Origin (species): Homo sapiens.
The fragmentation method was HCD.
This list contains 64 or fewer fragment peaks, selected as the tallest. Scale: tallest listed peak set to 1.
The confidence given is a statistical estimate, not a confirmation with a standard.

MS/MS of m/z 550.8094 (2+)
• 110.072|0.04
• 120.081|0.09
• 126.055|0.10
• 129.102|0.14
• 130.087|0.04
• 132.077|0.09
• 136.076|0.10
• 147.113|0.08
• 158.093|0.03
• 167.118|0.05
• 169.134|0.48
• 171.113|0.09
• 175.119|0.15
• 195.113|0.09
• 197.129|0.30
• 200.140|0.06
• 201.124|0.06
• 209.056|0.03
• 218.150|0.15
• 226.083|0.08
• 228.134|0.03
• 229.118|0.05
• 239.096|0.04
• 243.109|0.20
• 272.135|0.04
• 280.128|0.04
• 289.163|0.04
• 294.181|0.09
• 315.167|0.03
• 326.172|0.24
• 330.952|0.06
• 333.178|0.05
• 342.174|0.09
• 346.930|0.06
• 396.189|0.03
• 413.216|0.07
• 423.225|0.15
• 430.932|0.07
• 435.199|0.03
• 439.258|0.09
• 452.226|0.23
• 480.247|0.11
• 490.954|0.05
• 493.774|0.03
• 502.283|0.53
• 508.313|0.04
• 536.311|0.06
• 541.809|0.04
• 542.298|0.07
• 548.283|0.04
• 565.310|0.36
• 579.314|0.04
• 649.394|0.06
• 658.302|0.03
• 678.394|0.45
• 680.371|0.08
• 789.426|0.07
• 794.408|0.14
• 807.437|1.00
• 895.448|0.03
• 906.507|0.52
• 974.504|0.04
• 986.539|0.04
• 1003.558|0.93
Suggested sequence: PPVQ[+0.9840]ILYNR 99%
PTMs: deamidation on Q4 | Calculated mass: 1099.6026 Da | Mass error: +1.5 ppm | Intensity explained: 73% | Backbone bonds with an ion: 8 of 8
Explained peaks:
175.12,y1
289.16,y2
452.23,y3
565.31,y4
678.39,y5
807.44,y6
906.51,y7
1003.56,y8
502.28,y8²⁺
195.11,b2
294.18,b3
423.23,b4
536.31,b5
649.39,b6
158.09,y1-NH3
272.14,y2-NH3
435.20,y3-NH3
548.28,y4-NH3
986.54,y8-NH3
493.77,y8-NH3²⁺
167.12,a2
508.31,a5
541.81,precursor-H2O²⁺
542.30,precursor-NH3²⁺
169.13,internal PV-CO
197.13,internal PV
201.12,internal VQ[+0.9840]-CO
229.12,internal VQ[+0.9840]
326.17,internal PVQ[+0.9840]
439.26,internal PVQ[+0.9840]I
136.08,imm(Y)